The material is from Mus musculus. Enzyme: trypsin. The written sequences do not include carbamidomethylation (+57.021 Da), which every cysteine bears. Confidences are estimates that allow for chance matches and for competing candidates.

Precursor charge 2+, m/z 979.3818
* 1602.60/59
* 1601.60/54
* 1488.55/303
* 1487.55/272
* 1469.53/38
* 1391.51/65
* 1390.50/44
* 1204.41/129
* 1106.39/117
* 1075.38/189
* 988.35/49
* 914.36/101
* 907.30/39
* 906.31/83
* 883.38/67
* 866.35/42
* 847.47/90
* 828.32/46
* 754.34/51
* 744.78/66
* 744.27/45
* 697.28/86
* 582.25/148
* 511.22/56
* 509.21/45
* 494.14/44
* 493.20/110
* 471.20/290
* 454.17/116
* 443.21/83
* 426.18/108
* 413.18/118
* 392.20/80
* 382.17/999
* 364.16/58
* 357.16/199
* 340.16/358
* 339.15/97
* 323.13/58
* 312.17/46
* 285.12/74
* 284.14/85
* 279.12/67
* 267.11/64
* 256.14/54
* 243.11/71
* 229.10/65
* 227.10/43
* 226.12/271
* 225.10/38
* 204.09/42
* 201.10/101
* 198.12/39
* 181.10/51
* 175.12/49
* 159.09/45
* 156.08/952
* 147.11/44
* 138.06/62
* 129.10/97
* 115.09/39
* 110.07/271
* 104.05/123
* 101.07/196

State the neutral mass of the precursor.
Neutral mass: 1956.749 Da; formula: (m/z − 1.00728) × 2.

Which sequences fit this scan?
{"MPQNPWESCMDAEPEH": "99%"}

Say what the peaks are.
immonium Q = 101.07, immonium M = 104.05, immonium H = 110.07, y1 = 156.08, immonium W = 159.09, internal-PQ-28 = 198.12, a2 = 201.10, internal-PQ = 226.12, internal-EP = 227.10, b2 = 229.10, internal-QN = 243.11, internal-PW-28 = 256.14, y2-18 = 267.11, internal-PW = 284.14, y2 = 285.12, b3-18 = 339.15, internal-PQN = 340.16, b3 = 357.16, y3-18 = 364.16, y3 = 382.17, internal-PWE = 413.18, a4 = 443.21, b4-17 = 454.17, b4 = 471.20, y4-18 = 493.20, internal-SCMD = 494.14, y4 = 511.22, y5 = 582.25, y6 = 697.28, y12^2 = 744.27, y12^2+i = 744.78, b6 = 754.34, y7 = 828.32, b7-17 = 866.35, b7 = 883.38, y8 = 988.35, y9 = 1075.38, y10 = 1204.41, y11 = 1390.50, y11+i = 1391.51, y12-18 = 1469.53, y12 = 1487.55, y12+i = 1488.55, y13 = 1601.60, y13+i = 1602.60

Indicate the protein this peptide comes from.
Voltage-dependent calcium channel gamma-1 subunit (Cacng1, O70578), residues 208 to 223.

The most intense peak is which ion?
m/z 382.17 is y3: the last 3 residues (PEH), charge 1+.

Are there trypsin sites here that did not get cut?
None present.